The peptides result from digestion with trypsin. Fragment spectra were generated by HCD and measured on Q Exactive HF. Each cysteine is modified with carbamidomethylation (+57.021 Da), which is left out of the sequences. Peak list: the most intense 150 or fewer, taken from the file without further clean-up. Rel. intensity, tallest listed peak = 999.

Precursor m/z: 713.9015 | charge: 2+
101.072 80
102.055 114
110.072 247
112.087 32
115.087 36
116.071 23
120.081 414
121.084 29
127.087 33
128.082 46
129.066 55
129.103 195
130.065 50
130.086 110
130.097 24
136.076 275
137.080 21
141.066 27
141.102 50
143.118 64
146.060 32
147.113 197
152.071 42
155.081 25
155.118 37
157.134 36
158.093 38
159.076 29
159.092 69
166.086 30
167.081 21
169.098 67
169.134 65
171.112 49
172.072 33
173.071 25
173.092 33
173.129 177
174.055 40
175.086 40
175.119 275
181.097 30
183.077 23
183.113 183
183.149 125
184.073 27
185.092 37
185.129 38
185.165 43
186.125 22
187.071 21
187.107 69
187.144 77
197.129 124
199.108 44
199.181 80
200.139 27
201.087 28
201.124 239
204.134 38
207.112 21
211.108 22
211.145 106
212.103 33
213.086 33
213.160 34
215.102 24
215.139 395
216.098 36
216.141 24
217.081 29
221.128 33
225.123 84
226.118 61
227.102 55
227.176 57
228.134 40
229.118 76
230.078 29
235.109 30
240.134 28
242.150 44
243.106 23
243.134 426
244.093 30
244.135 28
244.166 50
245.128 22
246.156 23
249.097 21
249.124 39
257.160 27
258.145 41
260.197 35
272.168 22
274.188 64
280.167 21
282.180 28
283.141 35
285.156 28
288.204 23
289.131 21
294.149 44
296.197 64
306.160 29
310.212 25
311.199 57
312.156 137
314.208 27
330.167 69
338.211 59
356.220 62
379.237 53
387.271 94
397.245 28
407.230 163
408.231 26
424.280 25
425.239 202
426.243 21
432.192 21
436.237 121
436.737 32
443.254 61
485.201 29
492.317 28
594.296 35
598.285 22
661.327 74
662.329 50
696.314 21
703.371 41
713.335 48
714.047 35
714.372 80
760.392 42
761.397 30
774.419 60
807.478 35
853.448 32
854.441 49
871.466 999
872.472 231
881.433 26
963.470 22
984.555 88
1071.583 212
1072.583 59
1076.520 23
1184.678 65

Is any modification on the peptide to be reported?
Nope.

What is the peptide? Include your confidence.
ELLSLPANSDLVR (confident)

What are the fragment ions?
{"102.055": "a1", "112.087": "imm. R-NH3", "158.093": "y1-NH3", "175.119": "y1", "215.139": "a2", "216.141": "a2+i", "225.123": "b2-H2O", "243.134": "b2", "244.135": "b2+i", "257.160": "y2-NH3", "274.188": "y2", "282.180": "internal-LPA", "283.141": "internal-PAN", "296.197": "internal-LLS-H2O", "314.208": "internal-LLS", "338.211": "b3-H2O", "356.220": "b3", "387.271": "y3", "425.239": "b4-H2O", "426.243": "b4-H2O+i", "436.237": "y8^2", "436.737": "y8^2+i", "443.254": "b4", "485.201": "internal-PANSD", "598.285": "internal-PANSDL", "703.371": "y6", "774.419": "y7", "853.448": "y8-H2O", "854.441": "y8-NH3", "871.466": "y8", "872.472": "y8+i", "984.555": "y9", "1071.583": "y10", "1072.583": "y10+i", "1184.678": "y11"}

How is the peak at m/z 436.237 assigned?
Assignment for m/z 436.237: y8^2, i.e. the last 8 residues (PANSDLVR), charge 2+.

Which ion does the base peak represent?
m/z 871.466: y8, the last 8 residues (PANSDLVR), charge 1+.

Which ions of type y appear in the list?
y1, y2, y3, y6, y7, y8, y9, y10 and y11.

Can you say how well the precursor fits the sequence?
m/z (calc) = 713.8986; error = +4.0 ppm.